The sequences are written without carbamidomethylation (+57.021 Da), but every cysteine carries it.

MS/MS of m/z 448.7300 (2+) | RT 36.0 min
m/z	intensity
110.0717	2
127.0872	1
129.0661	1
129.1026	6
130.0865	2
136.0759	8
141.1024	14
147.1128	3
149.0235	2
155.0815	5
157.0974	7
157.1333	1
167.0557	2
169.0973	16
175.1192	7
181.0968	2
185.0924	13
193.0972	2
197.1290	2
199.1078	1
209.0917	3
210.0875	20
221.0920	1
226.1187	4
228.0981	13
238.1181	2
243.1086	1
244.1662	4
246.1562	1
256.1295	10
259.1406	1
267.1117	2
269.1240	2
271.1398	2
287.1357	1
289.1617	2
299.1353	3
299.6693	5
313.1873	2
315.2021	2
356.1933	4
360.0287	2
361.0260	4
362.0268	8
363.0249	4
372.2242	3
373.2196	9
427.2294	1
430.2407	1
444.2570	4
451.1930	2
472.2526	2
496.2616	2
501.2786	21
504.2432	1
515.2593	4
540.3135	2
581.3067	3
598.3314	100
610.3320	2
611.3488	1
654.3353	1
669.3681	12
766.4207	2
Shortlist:
- [+43.0058]-SPAPGAPTR | 0.90
Elemental formula: C37H61N13O13
Matched intensity: 67%
Protein match: Myb-binding protein 1A (MYBBP1A, Q9BQG0)
Position in protein: 1232-1240
Protein's organism: Homo sapiens
Precursor neutral mass: 895.445 Da
Residues whose order the peaks leave open: P7-T8
What each peak is: int PG-CO at 127.09, int GA at 129.07, int PA-CO at 141.10, int PG at 155.08, int PA at 169.10, y1 at 175.12, int PT-H2O at 181.10, int PT at 199.11, b2-H2O at 210.09, int APG at 226.12, b2 at 228.10, y2-NH3 at 259.14, a3 at 271.14, b3 at 299.14, y6++ at 299.67, y3-NH3 at 356.19, y3 at 373.22, y4-NH3 at 427.23, y4 at 444.26, y5 at 501.28, y6-NH3 at 581.31, y6 at 598.33, y7 at 669.37, y8 at 766.42

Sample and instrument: Origin (species): Homo sapiens. Digestion enzyme: trypsin. Fragmentation | HCD.